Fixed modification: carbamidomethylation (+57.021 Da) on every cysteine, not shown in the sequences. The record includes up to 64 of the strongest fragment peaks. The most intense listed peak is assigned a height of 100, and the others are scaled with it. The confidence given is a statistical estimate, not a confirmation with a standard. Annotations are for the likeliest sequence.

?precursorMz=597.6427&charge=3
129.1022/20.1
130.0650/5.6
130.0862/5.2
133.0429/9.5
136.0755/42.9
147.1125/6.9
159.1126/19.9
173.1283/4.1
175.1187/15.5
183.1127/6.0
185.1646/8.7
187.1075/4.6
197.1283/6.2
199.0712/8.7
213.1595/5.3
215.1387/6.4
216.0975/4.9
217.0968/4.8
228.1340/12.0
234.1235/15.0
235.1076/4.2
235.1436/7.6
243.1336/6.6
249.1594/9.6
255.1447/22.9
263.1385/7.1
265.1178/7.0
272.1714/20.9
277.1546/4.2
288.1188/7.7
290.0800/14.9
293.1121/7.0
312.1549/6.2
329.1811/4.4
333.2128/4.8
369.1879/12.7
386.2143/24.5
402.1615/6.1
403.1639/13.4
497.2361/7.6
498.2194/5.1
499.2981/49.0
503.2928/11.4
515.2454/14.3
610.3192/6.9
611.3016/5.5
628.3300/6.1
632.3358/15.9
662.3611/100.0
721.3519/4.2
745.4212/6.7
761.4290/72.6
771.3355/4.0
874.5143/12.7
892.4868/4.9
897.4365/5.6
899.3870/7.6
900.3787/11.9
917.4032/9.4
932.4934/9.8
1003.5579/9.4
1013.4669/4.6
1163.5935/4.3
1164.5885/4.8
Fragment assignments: 175.1187 (y(1) +R), 272.1714 (y(2) +P), 386.2143 (y(3) +N), 499.2981 (y(4) +I), 662.3611 (y(5) +Y), 761.4290 (y(6) +V), 874.5143 (y(7) +I), 1003.5579 (y(8) +E), 1163.5935 (y(9) +C), 228.1340 (b(2) +LN), 329.1811 (b(3) +T), 515.2454 (b(5) +GE), 628.3300 (b(6) +I), 917.4032 (b(8) +CE), 255.1447 (y(2)-NH3), 369.1879 (y(3)-NH3), 312.1549 (b(3)-NH3), 497.2361 (b(5)-H2O), 498.2194 (b(5)-NH3), 610.3192 (b(6)-H2O), 611.3016 (b(6)-NH3), 771.3355 (b(7)-NH3), 899.3870 (b(8)-H2O), 900.3787 (b(8)-NH3), 1013.4669 (b(9)-NH3), 185.1646 (internal-IV-CO), 213.1595 (internal-IV), 215.1387 (internal-EI-CO), 216.0975 (internal-NT), 235.1436 (internal-VY-CO), 243.1336 (internal-EI), 249.1594 (internal-YI-CO), 263.1385 (internal-VY), 277.1546 (internal-YI), 288.1188 (internal-TGE), 290.0800 (internal-CE), 402.1615 (internal-NTGE), 403.1639 (internal-EIC), 133.0429 (immonium C(cam)), 136.0755 (immonium Y), 1164.5885 (y(9) iso1)
Candidate sequences:
1) LNTGEICEIVYINPR | confident, 99%
Modified residues: only the fixed ones | Chemical formula: C78H127N21O25S | Calculated mass: 1789.9033 Da | Error: +1.7 ppm | Share of listed intensity explained: 76% | Backbone bonds with an ion: 12 of 14 | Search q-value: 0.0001 | Species: Acetivibrio thermocellus

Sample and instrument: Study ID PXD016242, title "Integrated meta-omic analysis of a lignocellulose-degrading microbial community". Sample details: organism: SEM1b microbial consortium (Ruminiclostridium thermocellum, Coprothermobacter proteolyticus, Methanothermobacter thermautotrophicus and others); material: cells from culture; medium: spruce cellulose medium; time: 13 h. Peptides were produced with trypsin as the protease. Fragmentation by HCD; spectra measured on Q Exactive.